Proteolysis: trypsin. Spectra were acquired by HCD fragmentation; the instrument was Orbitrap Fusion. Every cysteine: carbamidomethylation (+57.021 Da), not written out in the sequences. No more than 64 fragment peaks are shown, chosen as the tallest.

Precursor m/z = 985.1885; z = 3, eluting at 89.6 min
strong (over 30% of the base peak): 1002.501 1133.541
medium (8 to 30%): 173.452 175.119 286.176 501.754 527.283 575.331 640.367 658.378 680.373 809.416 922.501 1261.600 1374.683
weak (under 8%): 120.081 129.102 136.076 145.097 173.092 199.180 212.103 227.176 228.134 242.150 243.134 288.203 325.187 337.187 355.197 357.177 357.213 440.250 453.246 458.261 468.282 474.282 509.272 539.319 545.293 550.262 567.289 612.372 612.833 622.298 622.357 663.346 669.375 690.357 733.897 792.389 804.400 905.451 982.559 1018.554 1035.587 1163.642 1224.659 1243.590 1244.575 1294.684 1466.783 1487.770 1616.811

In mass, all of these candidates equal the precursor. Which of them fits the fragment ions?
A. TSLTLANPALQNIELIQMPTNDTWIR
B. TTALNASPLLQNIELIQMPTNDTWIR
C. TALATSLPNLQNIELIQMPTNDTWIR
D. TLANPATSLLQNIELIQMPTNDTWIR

Answer: C
Matched b and y ions: 17 for A, 17 for B, 23 for C and 18 for D.

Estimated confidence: 99%
Annotation: 145.097 a2, 173.092 b2, 175.119 y1, 199.180 internal LI-CO, 212.103 internal PN, 227.176 internal LI, 228.134 internal NL, 242.150 internal LQ, 243.134 internal IE, 286.176 b3, 288.203 y2, 325.187 internal LPN, 357.177 internal NIE, 357.213 b4, 440.250 b5-H2O, 453.246 internal PNLQ, 458.261 b5, 474.282 y3, 501.754 y8 2+, 527.283 b6-H2O, 545.293 b6, 567.289 internal PNLQN, 575.331 y4, 622.298 y10-H2O 2+, 640.367 b7-H2O, 658.378 b7, 680.373 internal PNLQNI, 690.357 y5, 804.400 y6, 905.451 y7, 982.559 b10, 1002.501 y8, 1133.541 y9, 1224.659 b12, 1243.590 y10-H2O, 1244.575 y10-NH3, 1261.600 y10, 1374.683 y11, 1466.783 b14, 1487.770 y12, 1616.811 y13